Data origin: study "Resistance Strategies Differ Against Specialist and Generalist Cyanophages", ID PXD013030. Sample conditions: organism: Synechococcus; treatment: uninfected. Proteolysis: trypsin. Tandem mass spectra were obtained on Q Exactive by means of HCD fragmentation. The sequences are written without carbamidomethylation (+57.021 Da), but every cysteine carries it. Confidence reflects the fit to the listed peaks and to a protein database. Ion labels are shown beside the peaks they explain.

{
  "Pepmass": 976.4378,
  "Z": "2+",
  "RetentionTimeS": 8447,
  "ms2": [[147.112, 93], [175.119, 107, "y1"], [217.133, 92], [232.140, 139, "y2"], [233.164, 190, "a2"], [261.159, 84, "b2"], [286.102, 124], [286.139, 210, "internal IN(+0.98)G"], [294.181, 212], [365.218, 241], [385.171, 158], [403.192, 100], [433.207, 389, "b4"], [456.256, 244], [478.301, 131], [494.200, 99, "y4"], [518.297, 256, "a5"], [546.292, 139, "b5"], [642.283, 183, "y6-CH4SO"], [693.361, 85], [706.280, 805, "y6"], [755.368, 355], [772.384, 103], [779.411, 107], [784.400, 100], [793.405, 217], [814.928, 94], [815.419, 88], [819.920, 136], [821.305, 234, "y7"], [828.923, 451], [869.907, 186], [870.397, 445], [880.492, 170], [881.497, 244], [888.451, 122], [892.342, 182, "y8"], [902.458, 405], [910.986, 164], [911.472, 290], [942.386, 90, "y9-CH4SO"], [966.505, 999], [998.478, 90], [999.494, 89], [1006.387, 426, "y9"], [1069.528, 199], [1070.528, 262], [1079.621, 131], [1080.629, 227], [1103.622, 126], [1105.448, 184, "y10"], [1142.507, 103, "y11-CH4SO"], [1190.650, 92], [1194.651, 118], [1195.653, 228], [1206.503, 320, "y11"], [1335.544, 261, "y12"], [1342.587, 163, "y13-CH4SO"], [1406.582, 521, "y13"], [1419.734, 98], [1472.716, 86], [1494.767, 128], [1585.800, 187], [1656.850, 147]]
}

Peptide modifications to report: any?
Yep: deamidation on N3 and oxidation on M15.

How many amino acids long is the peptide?
Residue count: 18.

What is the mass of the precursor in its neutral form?
Subtract 1.00728 from the m/z and multiply the result by 2: 1950.861 Da.

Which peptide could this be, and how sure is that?
FIN(+0.98)GIAETVNADPDM(+15.99)DGR
Probability: 98%

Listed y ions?
y1, y2, y4, y6, y7, y8, y9, y10, y11, y12 and y13.